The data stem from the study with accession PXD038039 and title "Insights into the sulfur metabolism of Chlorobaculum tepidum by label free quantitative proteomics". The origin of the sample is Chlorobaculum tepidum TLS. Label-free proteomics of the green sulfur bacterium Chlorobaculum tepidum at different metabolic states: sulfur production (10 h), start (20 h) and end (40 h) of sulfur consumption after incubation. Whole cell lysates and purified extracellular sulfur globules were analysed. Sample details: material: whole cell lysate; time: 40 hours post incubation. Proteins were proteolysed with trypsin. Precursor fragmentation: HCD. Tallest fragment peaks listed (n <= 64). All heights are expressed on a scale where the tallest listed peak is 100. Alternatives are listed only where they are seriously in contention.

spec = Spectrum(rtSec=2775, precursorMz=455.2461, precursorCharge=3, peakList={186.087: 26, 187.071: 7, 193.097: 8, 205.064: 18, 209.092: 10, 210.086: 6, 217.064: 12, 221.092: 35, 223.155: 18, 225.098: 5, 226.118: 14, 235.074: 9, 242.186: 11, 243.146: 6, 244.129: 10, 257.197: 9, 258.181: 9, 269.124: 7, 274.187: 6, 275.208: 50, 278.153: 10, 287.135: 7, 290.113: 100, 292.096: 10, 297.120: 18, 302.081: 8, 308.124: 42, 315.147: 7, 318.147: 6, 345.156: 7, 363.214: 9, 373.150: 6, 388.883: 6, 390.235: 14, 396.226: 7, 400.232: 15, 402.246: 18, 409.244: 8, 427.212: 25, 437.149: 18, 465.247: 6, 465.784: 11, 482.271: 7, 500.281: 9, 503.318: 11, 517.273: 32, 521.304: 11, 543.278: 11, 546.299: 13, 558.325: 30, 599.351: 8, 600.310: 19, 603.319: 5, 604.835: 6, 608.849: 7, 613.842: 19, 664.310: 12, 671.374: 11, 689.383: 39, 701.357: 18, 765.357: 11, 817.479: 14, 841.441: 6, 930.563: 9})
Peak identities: 275.21 (y2 +KK) | 390.24 (y3 +D) | 503.32 (y4 +L) | 689.38 (y6 +GE) | 817.48 (y7 +K) | 409.24 (y7²⁺) | 930.56 (y8 +L) | 465.78 (y8²⁺) | 558.33 (y10²⁺ +GQ) | 608.85 (y11²⁺ +T) | 257.20 (y2-H2O) | 258.18 (y2-NH3) | 671.37 (y6-H2O) | 521.30 (y9-NH3²⁺) | 600.31 (b11-H2O²⁺) | 269.12 (int(TGQ-H2O)) | 287.14 (int(TGQ))
Possible identities:
1) M(ox)TGQLKGELDKK (0.99)
Theoretical neutral mass: 1362.7177 Da
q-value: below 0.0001
Observed mass: 1362.716 Da
Stretches of unproven order: G3-Q4, G7-E8
Likely also present: NKVGTVTM(ox)DQVR/3 at m/z 455.24, with 243.15 (b2) | 274.19 (y2) | 402.25 (y3) | 500.28 (b5) | 517.27 (y4) | 599.35 (b6) | 664.31 (y5) | 765.36 (y6)